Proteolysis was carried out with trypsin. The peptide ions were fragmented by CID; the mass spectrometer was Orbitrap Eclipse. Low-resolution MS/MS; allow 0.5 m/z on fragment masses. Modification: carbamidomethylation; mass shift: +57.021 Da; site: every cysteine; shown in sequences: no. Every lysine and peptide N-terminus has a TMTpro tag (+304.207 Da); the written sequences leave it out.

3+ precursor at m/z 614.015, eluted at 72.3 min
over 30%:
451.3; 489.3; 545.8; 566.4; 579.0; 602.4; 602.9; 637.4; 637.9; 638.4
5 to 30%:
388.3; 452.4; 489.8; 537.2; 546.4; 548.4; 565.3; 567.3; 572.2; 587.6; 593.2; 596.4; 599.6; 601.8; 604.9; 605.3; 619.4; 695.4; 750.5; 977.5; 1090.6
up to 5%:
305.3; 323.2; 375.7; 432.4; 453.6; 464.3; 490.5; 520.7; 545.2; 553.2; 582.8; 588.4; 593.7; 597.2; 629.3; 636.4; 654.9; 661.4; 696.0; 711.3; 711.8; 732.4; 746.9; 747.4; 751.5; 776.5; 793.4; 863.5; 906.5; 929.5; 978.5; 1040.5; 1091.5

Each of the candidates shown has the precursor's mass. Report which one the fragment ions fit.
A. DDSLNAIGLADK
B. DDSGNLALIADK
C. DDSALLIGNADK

The answer is B, DDSGNLALIADK.

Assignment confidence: 99%
What each peak is: 451.3 [y1] | 566.4 [y2] | 637.4 [y3] | 750.5 [y4] | 375.7 [y4++] | 863.5 [y5] | 793.4 [b5] | 906.5 [b6] | 977.5 [b7] | 489.3 [b7++] | 1090.6 [b8] | 545.8 [b8++] | 602.4 [b9++] | 637.9 [b10++] | 695.4 [b11++] | 548.4 [y2-H2O] | 619.4 [y3-H2O] | 452.4 [y1 isotope] | 567.3 [y2 isotope] | 751.5 [y4 isotope] | 978.5 [b7 isotope] | 1091.5 [b8 isotope]